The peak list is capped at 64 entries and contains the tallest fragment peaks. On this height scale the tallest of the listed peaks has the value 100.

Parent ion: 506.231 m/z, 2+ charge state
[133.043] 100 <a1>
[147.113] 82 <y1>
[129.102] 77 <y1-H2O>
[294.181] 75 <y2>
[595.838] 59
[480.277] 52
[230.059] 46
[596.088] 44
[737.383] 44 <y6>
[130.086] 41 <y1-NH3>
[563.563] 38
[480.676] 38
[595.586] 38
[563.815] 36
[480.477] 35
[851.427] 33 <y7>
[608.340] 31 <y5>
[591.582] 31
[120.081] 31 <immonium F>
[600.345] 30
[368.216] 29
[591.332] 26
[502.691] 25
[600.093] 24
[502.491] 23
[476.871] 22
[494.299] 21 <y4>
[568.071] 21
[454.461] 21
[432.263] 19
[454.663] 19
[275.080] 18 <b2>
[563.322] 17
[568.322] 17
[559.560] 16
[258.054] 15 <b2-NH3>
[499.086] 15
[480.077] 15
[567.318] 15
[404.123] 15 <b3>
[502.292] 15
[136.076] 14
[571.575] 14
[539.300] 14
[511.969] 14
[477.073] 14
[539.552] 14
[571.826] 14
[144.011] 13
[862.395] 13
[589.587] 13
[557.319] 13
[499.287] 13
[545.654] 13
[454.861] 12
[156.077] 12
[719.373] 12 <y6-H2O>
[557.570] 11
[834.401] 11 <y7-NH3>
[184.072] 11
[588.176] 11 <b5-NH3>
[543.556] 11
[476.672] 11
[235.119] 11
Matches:
- C[Carbamidomethyl]NENSIFK: low
- C[Carbamidomethyl]NENSLFK: low
Leucine and isoleucine cannot be told apart here.
Observed mass: 1010.447 Da

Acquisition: Sample: Trichoplusia ni. Recorded for this sample: strain: High Five cells; material: purified recombinant human UBR4/KCMF1/CALM1 complex with copurified insect proteins; extract: HisTrap affinity and size-exclusion purification. Enzymatic digestion was performed using trypsin. These are HCD spectra acquired on Orbitrap Exploris 480.